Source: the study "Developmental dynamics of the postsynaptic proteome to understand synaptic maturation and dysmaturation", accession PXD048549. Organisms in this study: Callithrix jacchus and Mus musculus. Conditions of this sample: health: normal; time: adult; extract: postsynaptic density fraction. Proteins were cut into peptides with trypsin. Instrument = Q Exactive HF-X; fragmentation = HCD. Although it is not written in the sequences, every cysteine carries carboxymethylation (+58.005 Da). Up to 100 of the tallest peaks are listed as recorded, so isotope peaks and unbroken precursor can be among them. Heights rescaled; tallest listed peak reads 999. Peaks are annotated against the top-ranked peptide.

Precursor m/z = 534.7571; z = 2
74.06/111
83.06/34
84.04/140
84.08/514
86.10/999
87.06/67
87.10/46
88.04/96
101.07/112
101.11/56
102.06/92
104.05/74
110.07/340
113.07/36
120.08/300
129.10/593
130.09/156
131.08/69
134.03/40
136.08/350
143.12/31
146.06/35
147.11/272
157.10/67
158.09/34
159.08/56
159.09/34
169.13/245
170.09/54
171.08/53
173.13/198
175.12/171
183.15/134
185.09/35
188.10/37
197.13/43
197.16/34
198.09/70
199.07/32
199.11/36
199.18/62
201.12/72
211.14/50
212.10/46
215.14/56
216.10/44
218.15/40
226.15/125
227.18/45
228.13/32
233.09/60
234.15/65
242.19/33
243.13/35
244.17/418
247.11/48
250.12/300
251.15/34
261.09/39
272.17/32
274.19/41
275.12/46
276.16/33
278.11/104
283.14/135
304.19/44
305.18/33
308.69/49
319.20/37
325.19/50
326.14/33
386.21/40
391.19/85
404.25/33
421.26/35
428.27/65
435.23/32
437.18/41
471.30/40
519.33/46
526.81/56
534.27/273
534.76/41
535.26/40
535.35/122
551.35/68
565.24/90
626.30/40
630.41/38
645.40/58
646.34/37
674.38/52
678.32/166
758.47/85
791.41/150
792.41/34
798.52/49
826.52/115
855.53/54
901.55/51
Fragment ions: y1 +R 175.12 | y2 +T 276.16 | y3 +C 437.18 | y4 +Q 565.24 | y5 +L 678.32 | y6 +L 791.41 | b2 +NY 278.11 | b3 +L 391.19 | y1-NH3 158.09 | b2-NH3 261.09 | a1 87.06 | a2 250.12 | precursor++ 534.76 | imm T 74.06 | imm Q-NH3 84.04 | imm L/I 86.10 | imm Q 101.07 | imm Y 136.08 | imm L/I isotope 87.10 | y6 isotope 792.41
Best match: NYLLQCTR, probability 90%
Formula: C45H73N13O15S
Precursor error: -6.9 ppm
Intensity explained: 31%
Bond coverage: 6 of 7
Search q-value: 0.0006
Measured neutral mass: 1067.500 Da